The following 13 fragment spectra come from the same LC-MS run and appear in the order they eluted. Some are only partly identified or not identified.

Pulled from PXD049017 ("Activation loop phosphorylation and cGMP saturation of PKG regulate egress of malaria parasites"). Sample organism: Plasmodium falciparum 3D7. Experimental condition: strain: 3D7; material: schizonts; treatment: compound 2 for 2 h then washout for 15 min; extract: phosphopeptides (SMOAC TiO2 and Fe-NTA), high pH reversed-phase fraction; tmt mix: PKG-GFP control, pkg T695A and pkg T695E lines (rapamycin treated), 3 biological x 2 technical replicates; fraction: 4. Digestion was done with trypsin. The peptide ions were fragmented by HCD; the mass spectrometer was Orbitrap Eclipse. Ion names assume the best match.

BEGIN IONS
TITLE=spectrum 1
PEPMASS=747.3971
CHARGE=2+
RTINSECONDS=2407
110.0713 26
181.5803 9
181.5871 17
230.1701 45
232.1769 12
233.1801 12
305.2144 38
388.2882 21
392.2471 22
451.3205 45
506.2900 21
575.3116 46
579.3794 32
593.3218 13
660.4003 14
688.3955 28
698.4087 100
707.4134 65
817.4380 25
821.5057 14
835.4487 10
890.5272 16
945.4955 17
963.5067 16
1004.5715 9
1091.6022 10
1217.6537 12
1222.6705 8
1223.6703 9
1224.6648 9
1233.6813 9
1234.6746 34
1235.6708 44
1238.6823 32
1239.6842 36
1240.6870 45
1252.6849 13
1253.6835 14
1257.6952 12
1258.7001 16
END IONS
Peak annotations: 451.32 y1 +K[TMTpro] | 579.38 y2 +Q | 821.51 y4 +IE | 392.25 b1 +[TMTpro]-S | 506.29 b2 +N | 890.53 y5-H3PO4 | 1004.57 y6-H3PO4 | 575.31 b3-H3PO4 | 688.40 b4-H3PO4 | 817.44 b5-H3PO4 | 945.50 b6-H3PO4 | 698.41 precursor-H3PO4++ | 305.21 whole tag
Candidates:
* [TMTpro]-SNS[Phospho]IEQK[TMTpro] (99%)
Modified residues: a TMTpro tag on the N-terminus, phosphorylation on S3 and a TMTpro tag on K7
Error: +0.9 ppm
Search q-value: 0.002
Protein match: Uncharacterized protein (PF3D7_1332200, A0A5K1K8U2)
Residues the ladder does not order: I4-E5

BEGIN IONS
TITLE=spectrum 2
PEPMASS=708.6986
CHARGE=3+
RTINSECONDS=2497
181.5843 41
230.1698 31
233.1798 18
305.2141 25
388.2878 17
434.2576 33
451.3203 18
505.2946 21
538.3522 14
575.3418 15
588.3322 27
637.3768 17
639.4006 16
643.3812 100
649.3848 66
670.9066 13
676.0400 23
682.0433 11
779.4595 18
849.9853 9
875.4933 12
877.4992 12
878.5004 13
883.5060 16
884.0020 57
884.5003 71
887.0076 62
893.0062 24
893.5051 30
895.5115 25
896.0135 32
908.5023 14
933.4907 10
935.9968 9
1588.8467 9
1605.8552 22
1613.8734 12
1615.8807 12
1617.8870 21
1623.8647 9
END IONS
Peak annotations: 451.32 y1 +K[TMTpro] | 538.35 y2 +S | 639.40 y3 +T | 434.26 b1 +[TMTpro]-E | 505.29 b2 +A | 779.46 y5-H3PO4 | 908.50 y6-H3PO4 | 670.91 y7-H3PO4++ | 588.33 b3-H3PO4 | 575.34 b5-H3PO4++ | 676.04 precursor-H3PO4+++ | 305.21 whole tag
Candidates:
* [TMTpro]-EAT[Phospho]K[TMTpro]EAS[Phospho]TSK[TMTpro] (98%)
Modified residues: a TMTpro tag on the N-terminus, phosphorylation on T3, a TMTpro tag on K4, phosphorylation on S7 and a TMTpro tag on K10
Error: +0.3 ppm
Protein match: Knob-associated histidine-rich protein (PF3D7_0202000, Q9TY99)
Residues the ladder does not order: T3-S7

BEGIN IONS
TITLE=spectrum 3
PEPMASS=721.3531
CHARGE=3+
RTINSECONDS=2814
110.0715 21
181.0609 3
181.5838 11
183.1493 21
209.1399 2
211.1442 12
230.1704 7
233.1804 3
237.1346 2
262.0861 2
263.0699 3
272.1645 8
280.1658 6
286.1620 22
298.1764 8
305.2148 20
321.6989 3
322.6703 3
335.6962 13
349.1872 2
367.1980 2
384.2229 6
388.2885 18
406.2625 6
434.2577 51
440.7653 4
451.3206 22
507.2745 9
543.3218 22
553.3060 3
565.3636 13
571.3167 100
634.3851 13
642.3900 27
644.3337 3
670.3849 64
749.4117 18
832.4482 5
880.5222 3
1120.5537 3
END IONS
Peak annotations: 451.32 y1 +K[TMTpro] | 565.36 y2 +N | 434.26 b1 +[TMTpro]-E | 571.32 b2 +H | 286.16 b2++ | 670.38 b3 +V | 335.70 b3++ | 384.22 b4++ +P | 880.52 b5 +L | 440.77 b5++ | 634.39 y3-H3PO4 | 553.31 b2-H2O | 406.26 a1 | 543.32 a2 | 642.39 a3 | 183.15 internal PL-CO | 209.14 internal HV-CO | 211.14 internal PL | 237.13 internal HV | 262.09 internal NM[Oxidation] | 263.07 internal M[Oxidation]D | 280.17 internal PLS-H2O | 298.18 internal PLS | 110.07 imm. H | 305.21 whole tag
Candidates:
* [TMTpro]-EHVPLSSNM[Oxidation]DS[Phospho]NK[TMTpro] (99%)
Modified residues: a TMTpro tag on the N-terminus, oxidation on M9, phosphorylation on S11 and a TMTpro tag on K13
Error: +0.1 ppm
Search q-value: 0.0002
Protein match: J domain-containing protein (PF3D7_1142100, Q8IHU4)
Residues the ladder does not order: S6-S11

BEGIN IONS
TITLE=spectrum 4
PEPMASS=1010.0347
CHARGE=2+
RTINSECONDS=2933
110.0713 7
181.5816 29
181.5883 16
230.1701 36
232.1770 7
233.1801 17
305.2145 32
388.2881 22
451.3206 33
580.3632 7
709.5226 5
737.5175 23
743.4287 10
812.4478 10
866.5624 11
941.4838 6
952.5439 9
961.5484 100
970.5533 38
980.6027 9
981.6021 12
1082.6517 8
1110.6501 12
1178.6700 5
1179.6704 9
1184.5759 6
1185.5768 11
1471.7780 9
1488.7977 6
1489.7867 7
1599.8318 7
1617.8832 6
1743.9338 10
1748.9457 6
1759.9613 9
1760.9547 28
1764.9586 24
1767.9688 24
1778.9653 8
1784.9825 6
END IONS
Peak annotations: 451.32 y1 +K[TMTpro] | 580.36 y2 +E | 743.43 y3 +Y | 737.52 b1 +[TMTpro]-K[TMTpro] | 866.56 b2 +E | 980.60 b3 +N | 812.45 y4-H3PO4 | 941.48 y5-H3PO4 | 1184.58 y7-H3PO4 | 1178.67 b5-H3PO4 | 709.52 a1 | 305.21 whole tag
Candidates:
* [TMTpro]-K[TMTpro]ENES[Phospho]YEK[TMTpro] (99%)
Modified residues: a TMTpro tag on the N-terminus, a TMTpro tag on K1, phosphorylation on S5 and a TMTpro tag on K8
Error: +0.3 ppm
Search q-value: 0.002
Protein match: 26S proteasome regulatory subunit RPN10, putative (PF3D7_0807800, Q8IAR6)
Residues the ladder does not order: E4-S5

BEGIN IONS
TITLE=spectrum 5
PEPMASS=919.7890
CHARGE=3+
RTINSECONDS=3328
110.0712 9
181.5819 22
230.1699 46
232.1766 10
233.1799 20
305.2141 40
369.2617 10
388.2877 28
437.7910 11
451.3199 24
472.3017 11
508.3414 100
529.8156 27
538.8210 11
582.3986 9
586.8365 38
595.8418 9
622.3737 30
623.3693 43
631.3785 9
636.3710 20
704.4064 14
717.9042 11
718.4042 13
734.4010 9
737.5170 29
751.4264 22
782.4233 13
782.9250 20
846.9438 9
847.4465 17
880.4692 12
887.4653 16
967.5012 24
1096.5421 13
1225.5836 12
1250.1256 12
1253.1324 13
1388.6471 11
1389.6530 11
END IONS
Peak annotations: 451.32 y1 +K[TMTpro] | 508.34 y2 +G | 623.37 y3 +D | 751.43 y4 +Q | 880.47 y5 +E | 967.50 y6 +S | 1096.54 y7 +E | 1225.58 y8 +E | 1388.65 y9 +Y | 737.52 b1 +[TMTpro]-K[TMTpro] | 369.26 b1++ | 437.79 b2++ +H | 734.40 y4-NH3 | 472.30 b3-H3PO4++ | 529.82 b4-H3PO4++ | 586.84 b5-H3PO4++ | 636.37 b6-H3PO4++ | 717.90 b7-H3PO4++ | 782.42 b8-H3PO4++ | 846.94 b9-H3PO4++ | 110.07 imm. H | 305.21 whole tag | 718.40 b7-H3PO4++ isotope | 782.93 b8-H3PO4++ isotope | 847.45 b9-H3PO4++ isotope | 1389.65 y9 isotope
Candidates:
* [TMTpro]-K[TMTpro]HS[Phospho]DNVYEESEQDGK[TMTpro] (99%)
Modified residues: a TMTpro tag on the N-terminus, a TMTpro tag on K1, phosphorylation on S3 and a TMTpro tag on K15
Error: -0.9 ppm
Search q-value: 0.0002
Protein match: Uncharacterized protein (PF3D7_0212500, O96205)
Residues the ladder does not order: S3-V6

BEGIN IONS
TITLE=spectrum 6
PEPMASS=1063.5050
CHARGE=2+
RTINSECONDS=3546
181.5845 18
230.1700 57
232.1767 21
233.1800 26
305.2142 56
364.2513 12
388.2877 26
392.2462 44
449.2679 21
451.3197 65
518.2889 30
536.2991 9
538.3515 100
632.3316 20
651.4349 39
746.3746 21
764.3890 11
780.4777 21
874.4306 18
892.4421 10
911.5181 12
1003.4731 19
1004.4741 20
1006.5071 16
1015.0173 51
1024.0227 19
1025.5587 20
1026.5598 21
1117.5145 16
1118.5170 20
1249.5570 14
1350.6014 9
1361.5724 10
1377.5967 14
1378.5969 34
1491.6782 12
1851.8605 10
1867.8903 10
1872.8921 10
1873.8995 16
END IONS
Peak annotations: 451.32 y1 +K[TMTpro] | 538.35 y2 +S | 651.43 y3 +I | 780.48 y4 +E | 911.52 y5 +M | 1025.56 y6 +N | 392.25 b1 +[TMTpro]-S | 449.27 b2 +G | 518.29 b3-H3PO4 | 632.33 b4-H3PO4 | 746.37 b5-H3PO4 | 874.43 b6-H3PO4 | 1003.47 b7-H3PO4 | 1117.51 b8-H3PO4 | 1377.60 b10-H3PO4 | 364.25 a1 | 305.21 whole tag | 1004.47 b7-H3PO4 isotope | 1026.56 y6 isotope | 1118.52 b8-H3PO4 isotope
Candidates:
* [TMTpro]-SGS[Phospho]NNQENMEISK[TMTpro] (99%)
Modified residues: a TMTpro tag on the N-terminus, phosphorylation on S3 and a TMTpro tag on K13
Error: -2.5 ppm
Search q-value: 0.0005
Protein match: Uncharacterized protein (PF3D7_1127900, Q8II84)
Residues the ladder does not order: S3-E7

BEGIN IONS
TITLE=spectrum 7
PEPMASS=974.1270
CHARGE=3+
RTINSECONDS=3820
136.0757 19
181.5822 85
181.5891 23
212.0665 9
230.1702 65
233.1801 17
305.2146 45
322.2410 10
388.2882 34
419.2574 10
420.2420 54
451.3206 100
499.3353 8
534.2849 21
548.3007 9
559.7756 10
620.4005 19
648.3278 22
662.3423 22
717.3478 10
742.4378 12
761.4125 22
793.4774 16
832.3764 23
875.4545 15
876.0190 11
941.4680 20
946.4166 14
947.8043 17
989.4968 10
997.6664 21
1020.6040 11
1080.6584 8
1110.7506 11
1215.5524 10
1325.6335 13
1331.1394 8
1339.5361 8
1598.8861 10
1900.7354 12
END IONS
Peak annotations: 451.32 y1 +K[TMTpro] | 997.67 y3 +NK[TMTpro] | 499.34 y3++ | 1110.75 y4 +L | 620.40 y5++ +E | 742.44 y7++ +ED | 1598.89 y8 +D | 420.24 b1 +[TMTpro]-D | 534.28 b2 +N | 648.33 b3 +N | 717.35 b4-H3PO4 | 832.38 b5-H3PO4 | 946.42 b6-H3PO4 | 1339.54 b9-H3PO4 | 941.47 precursor-H3PO4+++ | 136.08 imm. Y | 305.21 whole tag
Candidates:
* [TMTpro]-DNNS[Phospho]DNYDDEDELNK[TMTpro]K[TMTpro] (99%)
Modified residues: a TMTpro tag on the N-terminus, phosphorylation on S4, a TMTpro tag on K15 and a TMTpro tag on K16
Error: -0.0 ppm
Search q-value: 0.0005
Protein match: Phosducin-like protein 1, putative (PF3D7_0516400, Q8I3U4)
Residues the ladder does not order: S4-D8, E10-D11, N14-K15

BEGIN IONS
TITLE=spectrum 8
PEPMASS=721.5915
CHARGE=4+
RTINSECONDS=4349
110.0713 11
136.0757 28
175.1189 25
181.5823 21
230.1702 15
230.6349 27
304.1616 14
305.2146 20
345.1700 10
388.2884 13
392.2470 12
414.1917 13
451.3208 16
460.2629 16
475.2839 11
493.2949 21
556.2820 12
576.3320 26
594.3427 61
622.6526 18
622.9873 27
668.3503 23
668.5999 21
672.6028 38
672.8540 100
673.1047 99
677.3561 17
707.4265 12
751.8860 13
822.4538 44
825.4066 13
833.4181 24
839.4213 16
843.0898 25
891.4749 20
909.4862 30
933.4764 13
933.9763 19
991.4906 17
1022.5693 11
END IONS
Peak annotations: 175.12 y1 +R | 304.16 y2 +E | 460.26 y3 +R | 230.63 y3++ | 345.17 y5++ +ND | 392.25 b1 +[TMTpro]-S | 493.29 b2 +T | 594.34 b3 +T | 707.43 b4 +L | 822.45 b5 +D | 909.49 b6 +S | 1022.57 b7 +L | 475.28 b2-H2O | 576.33 b3-H2O | 891.47 b6-H2O | 136.08 imm. Y | 305.21 whole tag
Candidates:
* [TMTpro]-STTLDSLYNK[TMTpro]ES[Phospho]S[Phospho]NDRER (50%)
* [TMTpro]-STTLDSLY[Phospho]NK[TMTpro]ESS[Phospho]NDRER (25%)
* [TMTpro]-STTLDSLY[Phospho]NK[TMTpro]ES[Phospho]SNDRER (20%)
The doubt is over which residue is modified.
Protein match: RAVE complex protein Rav1 C-terminal domain-containing protein (PF3D7_0804500, A0A143ZZV5)

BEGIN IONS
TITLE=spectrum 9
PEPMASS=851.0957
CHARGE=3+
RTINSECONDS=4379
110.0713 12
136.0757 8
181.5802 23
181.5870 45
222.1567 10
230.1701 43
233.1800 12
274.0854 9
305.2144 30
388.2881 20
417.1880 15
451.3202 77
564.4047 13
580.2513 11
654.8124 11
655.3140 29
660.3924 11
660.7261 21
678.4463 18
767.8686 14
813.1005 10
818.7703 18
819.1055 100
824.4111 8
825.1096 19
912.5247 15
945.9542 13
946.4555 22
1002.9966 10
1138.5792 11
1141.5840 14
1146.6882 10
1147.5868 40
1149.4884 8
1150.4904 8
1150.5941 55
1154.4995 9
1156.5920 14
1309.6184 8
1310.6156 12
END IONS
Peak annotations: 451.32 y1 +K[TMTpro] | 564.40 y2 +I | 678.45 y3 +N | 274.09 b2 +[Acetyl]-AC[Carbamidomethyl] | 654.81 b8++ | 305.21 whole tag
Candidates:
* [Acetyl]-AC[Carbamidomethyl]SDK[TMTpro]REDVGS[Phospho]LENIK[TMTpro] (75%)
* [Acetyl]-AC[Carbamidomethyl]S[Phospho]DK[TMTpro]REDVGSLENIK[TMTpro] (15%)
The doubt is over which residue is modified.
Protein match: Uncharacterized protein (PF3D7_1104300, Q8IIV9)

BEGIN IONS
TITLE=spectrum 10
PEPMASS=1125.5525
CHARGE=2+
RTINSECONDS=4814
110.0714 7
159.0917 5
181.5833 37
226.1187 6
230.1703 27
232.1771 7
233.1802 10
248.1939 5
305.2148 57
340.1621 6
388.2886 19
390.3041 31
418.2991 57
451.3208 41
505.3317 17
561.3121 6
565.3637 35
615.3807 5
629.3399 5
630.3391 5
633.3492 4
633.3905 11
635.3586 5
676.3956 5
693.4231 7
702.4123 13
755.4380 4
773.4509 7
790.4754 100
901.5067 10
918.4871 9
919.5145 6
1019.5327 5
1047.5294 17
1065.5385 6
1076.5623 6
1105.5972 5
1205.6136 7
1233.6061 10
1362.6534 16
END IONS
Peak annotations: 451.32 y1 +K[TMTpro] | 565.36 y2 +N | 693.42 y3 +Q | 790.48 y4 +P | 919.51 y5 +E | 1105.60 y6 +W | 418.30 b1 +[TMTpro]-I | 505.33 b2 +S | 633.39 b3 +Q | 676.40 y3-NH3 | 773.45 y4-NH3 | 901.51 y5-H2O | 615.38 b3-H2O | 702.41 b4-H3PO4 | 918.49 b6-H3PO4 | 1047.53 b7-H3PO4 | 1233.61 b8-H3PO4 | 1362.65 b9-H3PO4 | 390.30 a1 | 1076.56 precursor-H3PO4++ | 226.12 internal PQ | 340.16 internal PQN | 159.09 imm. W | 305.21 whole tag
Candidates:
* [TMTpro]-ISQS[Phospho]SEEWEPQNK[TMTpro] (75%)
* [TMTpro]-ISQSS[Phospho]EEWEPQNK[TMTpro] (25%)
The doubt is over which residue is modified.
Protein match: Uncharacterized protein (PF3D7_0215400, O96233)

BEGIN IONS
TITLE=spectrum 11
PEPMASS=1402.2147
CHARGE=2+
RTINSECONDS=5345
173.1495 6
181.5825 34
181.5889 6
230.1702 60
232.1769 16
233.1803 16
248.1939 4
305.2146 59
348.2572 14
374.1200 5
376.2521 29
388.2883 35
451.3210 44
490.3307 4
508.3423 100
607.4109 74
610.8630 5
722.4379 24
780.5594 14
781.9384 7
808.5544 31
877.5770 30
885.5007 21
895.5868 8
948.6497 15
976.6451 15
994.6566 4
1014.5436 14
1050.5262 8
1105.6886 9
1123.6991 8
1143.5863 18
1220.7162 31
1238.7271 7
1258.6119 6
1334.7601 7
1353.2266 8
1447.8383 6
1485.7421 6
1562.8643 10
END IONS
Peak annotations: 451.32 y1 +K[TMTpro] | 508.34 y2 +G | 607.41 y3 +V | 722.44 y4 +D | 885.50 y5 +Y | 1014.54 y6 +E | 1143.59 y7 +E | 1258.61 y8 +D | 1485.74 y10 +NL | 376.25 b1 +[TMTpro]-A | 808.55 b2 +K[TMTpro] | 490.33 y2-H2O | 877.58 b3-H3PO4 | 976.65 b4-H3PO4 | 1105.69 b5-H3PO4 | 1220.72 b6-H3PO4 | 1334.76 b7-H3PO4 | 1447.84 b8-H3PO4 | 1562.86 b9-H3PO4 | 781.94 b9-H3PO4++ | 348.26 a1 | 780.56 a2 | 1353.23 precursor-H3PO4++ | 374.12 internal DEE | 305.21 whole tag
Candidates:
* [TMTpro]-AK[TMTpro]S[Phospho]VEDNLDEEYDVGK[TMTpro] (99%)
Modified residues: a TMTpro tag on the N-terminus, a TMTpro tag on K2, phosphorylation on S3 and a TMTpro tag on K16
Error: +0.1 ppm
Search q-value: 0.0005
Protein match: peptidylprolyl isomerase (PF3D7_0812500, Q8IAW1)
Residues the ladder does not order: S3-D6, N7-L8

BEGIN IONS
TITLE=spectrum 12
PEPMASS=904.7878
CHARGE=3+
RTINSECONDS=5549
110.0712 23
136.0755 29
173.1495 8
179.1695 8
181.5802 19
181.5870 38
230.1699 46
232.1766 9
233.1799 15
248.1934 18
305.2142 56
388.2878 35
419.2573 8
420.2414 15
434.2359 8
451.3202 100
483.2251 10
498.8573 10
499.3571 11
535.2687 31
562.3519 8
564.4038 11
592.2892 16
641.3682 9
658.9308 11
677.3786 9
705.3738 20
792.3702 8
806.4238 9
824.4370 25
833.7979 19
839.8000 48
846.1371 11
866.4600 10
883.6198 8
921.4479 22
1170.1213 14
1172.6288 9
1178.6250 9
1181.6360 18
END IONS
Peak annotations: 451.32 y1 +K[TMTpro] | 883.62 y2 +K[TMTpro] | 498.86 y3++ +L | 420.24 b1 +[TMTpro]-D | 535.27 b2 +D | 592.29 b3 +G | 705.37 b4 +L | 806.42 b5 +T | 921.45 b6 +D | 677.38 a4 | 305.21 whole tag | 499.36 y3++ isotope
Candidates:
* [TMTpro]-DDGLTDTC[Carbamidomethyl]SS[Phospho]S[Phospho]ILK[TMTpro]K[TMTpro] (20%)
* [TMTpro]-DDGLTDTC[Carbamidomethyl]S[Phospho]S[Phospho]SILK[TMTpro]K[TMTpro] (20%)
* [TMTpro]-DDGLTDTC[Carbamidomethyl]S[Phospho]SS[Phospho]ILK[TMTpro]K[TMTpro] (15%)
* [TMTpro]-DDGLTDT[Phospho]C[Carbamidomethyl]SSS[Phospho]ILK[TMTpro]K[TMTpro] (15%)
The doubt is over which residue is modified.

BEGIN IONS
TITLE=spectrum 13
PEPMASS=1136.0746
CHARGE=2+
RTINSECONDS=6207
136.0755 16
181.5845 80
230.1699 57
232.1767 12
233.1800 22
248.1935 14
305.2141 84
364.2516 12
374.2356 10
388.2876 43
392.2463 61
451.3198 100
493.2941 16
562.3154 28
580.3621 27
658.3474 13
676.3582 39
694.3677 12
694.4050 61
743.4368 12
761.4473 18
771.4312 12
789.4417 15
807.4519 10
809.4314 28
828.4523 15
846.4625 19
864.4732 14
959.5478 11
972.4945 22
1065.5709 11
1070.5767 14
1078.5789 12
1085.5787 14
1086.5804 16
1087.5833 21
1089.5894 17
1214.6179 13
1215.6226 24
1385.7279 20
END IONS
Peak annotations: 451.32 y1 +K[TMTpro] | 580.36 y2 +E | 694.41 y3 +N | 809.43 y4 +D | 972.49 y5 +Y | 1085.58 y6 +L | 1214.62 y7 +E | 392.25 b1 +[TMTpro]-S | 493.29 b2 +T | 562.32 b3-H3PO4 | 676.36 b4-H3PO4 | 789.44 b5-H3PO4 | 846.46 b6-H3PO4 | 959.55 b7-H3PO4 | 364.25 a1 | 136.08 imm. Y | 305.21 whole tag | 1086.58 y6 isotope | 1087.58 y6 2nd isotope
Candidates:
* [TMTpro]-STS[Phospho]NIGIELYDNEK[TMTpro] (98%)
Modified residues: a TMTpro tag on the N-terminus, phosphorylation on S3 and a TMTpro tag on K14
Error: +0.8 ppm
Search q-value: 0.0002
Protein match: Myosin E, putative (PF3D7_0613900, C6KSY1)
Residues the ladder does not order: S3-I7